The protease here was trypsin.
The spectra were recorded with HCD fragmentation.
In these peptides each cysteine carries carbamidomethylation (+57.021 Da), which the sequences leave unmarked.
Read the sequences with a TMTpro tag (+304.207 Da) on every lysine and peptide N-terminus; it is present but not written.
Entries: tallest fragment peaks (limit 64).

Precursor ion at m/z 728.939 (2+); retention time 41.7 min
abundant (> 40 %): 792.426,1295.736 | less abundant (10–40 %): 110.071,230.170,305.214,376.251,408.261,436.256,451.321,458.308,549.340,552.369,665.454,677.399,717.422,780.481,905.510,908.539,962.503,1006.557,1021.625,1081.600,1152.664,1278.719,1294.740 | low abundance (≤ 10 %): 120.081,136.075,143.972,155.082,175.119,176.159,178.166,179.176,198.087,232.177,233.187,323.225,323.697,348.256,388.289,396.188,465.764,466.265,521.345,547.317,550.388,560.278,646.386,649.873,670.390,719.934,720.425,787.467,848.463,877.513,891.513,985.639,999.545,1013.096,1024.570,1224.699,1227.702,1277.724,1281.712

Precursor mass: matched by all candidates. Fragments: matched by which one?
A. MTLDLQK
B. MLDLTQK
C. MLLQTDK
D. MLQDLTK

Candidate D, MLQDLTK.

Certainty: 0.99
Marked peaks:
tag ion: 305.214
a1: 408.261
b1: 436.256
y1: 451.321
a2: 521.345
b2: 549.340
y2: 552.369
y3: 665.454
b3: 677.399
p-H2O 2+: 719.934
p-NH3 2+: 720.425
y4: 780.481
b4: 792.426
a5: 877.513
y5-NH3: 891.513
b5: 905.510
y5: 908.539
b6: 1006.557
y6: 1021.625